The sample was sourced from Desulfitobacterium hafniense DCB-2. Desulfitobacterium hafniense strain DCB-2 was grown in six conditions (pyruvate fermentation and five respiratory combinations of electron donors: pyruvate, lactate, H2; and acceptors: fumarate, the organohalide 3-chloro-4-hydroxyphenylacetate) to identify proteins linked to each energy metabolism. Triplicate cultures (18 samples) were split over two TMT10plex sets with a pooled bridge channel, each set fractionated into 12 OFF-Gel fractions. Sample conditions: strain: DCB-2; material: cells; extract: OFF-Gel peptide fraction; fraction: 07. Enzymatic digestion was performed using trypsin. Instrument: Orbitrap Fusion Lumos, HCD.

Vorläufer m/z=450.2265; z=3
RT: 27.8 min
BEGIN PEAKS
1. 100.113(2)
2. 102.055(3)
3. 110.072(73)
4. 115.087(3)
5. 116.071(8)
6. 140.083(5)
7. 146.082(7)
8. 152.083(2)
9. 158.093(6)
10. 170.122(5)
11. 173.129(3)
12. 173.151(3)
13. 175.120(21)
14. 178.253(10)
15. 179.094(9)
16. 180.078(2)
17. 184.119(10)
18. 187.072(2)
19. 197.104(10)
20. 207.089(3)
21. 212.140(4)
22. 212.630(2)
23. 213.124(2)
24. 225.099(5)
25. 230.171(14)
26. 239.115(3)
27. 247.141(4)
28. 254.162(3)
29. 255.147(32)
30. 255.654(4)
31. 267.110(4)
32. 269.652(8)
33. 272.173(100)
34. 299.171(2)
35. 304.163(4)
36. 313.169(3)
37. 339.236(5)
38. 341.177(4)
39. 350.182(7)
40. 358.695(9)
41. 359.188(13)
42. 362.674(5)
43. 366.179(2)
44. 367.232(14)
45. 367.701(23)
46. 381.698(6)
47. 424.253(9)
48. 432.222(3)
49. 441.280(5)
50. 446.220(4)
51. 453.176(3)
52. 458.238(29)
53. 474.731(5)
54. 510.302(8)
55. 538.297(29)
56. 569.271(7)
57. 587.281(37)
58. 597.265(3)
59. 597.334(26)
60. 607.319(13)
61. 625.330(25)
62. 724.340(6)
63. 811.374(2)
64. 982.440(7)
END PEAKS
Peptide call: (+229.16)-HGNSHQ(+0.98)GEPR
ID confidence: 0.99
PTMs: a TMT 6/10/11-plex tag on the N-terminus and deamidation on Q6 | Monoisotopic mass: 1347.6483 Da | Precursor error: +7.0 ppm | Bonds covered: 9 of 9 | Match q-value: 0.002 | Protein match: Keratin, type I cytoskeletal 10 (KRT10, P13645) | Protein positions: 185-194 | Protein's organism: Homo sapiens | Measured neutral mass: 1347.658 Da | Order not shown by the fragments: none
Peaks accounted for:
102.055,imm. E
110.072,imm. H
158.093,y1-NH3
175.120,y1
184.119,b1^2
187.072,internal-Q(+0.98)G
197.104,internal-SH-CO
207.089,internal-SH-H2O
212.630,b2^2
225.099,internal-SH
230.171,cleaved tag
239.115,internal-HQ(+0.98)-CO
254.162,y2-H2O
255.147,y2-NH3
267.110,internal-HQ(+0.98)
269.652,b3^2
272.173,y2
304.163,b4-H2O^2
313.169,b4^2
339.236,a1
362.674,y6^2
367.232,b1
381.698,b5^2
424.253,b2
446.220,b6^2
453.176,internal-HQ(+0.98)GE
458.238,y4
474.731,b7^2
510.302,a3
538.297,b3
569.271,y5-H2O
587.281,y5
597.334,a4
607.319,b4-H2O
625.330,b4
724.340,y6
811.374,y7
982.440,y9